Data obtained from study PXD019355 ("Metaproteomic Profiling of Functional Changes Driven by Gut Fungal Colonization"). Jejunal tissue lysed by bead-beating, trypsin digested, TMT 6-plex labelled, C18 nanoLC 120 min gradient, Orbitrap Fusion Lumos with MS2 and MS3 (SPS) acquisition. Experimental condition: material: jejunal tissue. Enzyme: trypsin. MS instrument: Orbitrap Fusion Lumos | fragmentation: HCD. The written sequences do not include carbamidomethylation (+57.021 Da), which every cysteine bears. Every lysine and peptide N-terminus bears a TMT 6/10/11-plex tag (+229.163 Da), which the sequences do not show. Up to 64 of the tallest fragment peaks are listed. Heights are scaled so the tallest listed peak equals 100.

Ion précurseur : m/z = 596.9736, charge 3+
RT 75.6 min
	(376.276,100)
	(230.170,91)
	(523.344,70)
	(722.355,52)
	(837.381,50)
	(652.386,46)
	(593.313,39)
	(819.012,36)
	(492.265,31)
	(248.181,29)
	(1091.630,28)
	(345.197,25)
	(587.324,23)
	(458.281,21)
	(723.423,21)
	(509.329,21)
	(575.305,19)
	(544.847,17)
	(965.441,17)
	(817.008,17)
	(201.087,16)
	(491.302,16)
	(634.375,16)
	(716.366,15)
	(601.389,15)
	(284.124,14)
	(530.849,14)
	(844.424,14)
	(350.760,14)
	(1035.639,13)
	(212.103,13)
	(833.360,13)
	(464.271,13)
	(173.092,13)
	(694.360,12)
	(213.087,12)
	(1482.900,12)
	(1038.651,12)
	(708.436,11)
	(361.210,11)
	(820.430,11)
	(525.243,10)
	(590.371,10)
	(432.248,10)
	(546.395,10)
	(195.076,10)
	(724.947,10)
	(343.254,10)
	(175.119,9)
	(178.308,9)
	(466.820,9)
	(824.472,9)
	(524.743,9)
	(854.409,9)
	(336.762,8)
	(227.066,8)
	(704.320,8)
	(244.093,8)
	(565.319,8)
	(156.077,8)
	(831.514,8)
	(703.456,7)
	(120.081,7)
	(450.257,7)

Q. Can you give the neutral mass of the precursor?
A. 1787.899 Da; that is (m/z − 1.00728) times 3.

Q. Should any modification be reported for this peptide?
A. None.

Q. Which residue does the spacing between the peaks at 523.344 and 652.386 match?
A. Between the peaks lies a gap of 129.042, matching glutamate (E), for which the residue mass is 129.043.

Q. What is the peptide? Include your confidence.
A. DFTEDQTAEFK - very high, 99%

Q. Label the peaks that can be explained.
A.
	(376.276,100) y1
	(230.170,91) whole tag
	(523.344,70) y2
	(722.355,52) b4
	(837.381,50) b5
	(652.386,46) y3
	(593.313,39) b3
	(819.012,36) ?
	(492.265,31) b2
	(248.181,29) ?
	(1091.630,28) ?
	(345.197,25) b1
	(587.324,23) ?
	(458.281,21) ?
	(723.423,21) y4
	(509.329,21) ?
	(575.305,19) b3-H2O
	(544.847,17) ?
	(965.441,17) b6
	(817.008,17) ?
	(201.087,16) internal AE
	(491.302,16) ?
	(634.375,16) y3-H2O
	(716.366,15) ?
	(601.389,15) ?
	(284.124,14) ?
	(530.849,14) ?
	(844.424,14) ?
	(350.760,14) ?
	(1035.639,13) ?
	(212.103,13) ?
	(833.360,13) ?
	(464.271,13) a2
	(173.092,13) internal TA
	(694.360,12) a4
	(213.087,12) ?
	(1482.900,12) ?
	(1038.651,12) ?
	(708.436,11) ?
	(361.210,11) ?
	(820.430,11) ?
	(525.243,10) ?
	(590.371,10) ?
	(432.248,10) ?
	(546.395,10) ?
	(195.076,10) ?
	(724.947,10) ?
	(343.254,10) ?
	(175.119,9) ?
	(178.308,9) ?
	(466.820,9) ?
	(824.472,9) y5
	(524.743,9) ?
	(854.409,9) ?
	(336.762,8) ?
	(227.066,8) ?
	(704.320,8) ?
	(244.093,8) internal DQ
	(565.319,8) a3
	(156.077,8) ?
	(831.514,8) ?
	(703.456,7) ?
	(120.081,7) Imm-F
	(450.257,7) ?

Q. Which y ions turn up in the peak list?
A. y1, y2, y3, y4 and y5.

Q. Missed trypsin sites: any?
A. None present.

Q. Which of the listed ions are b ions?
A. b1, b2, b3, b4, b5 and b6.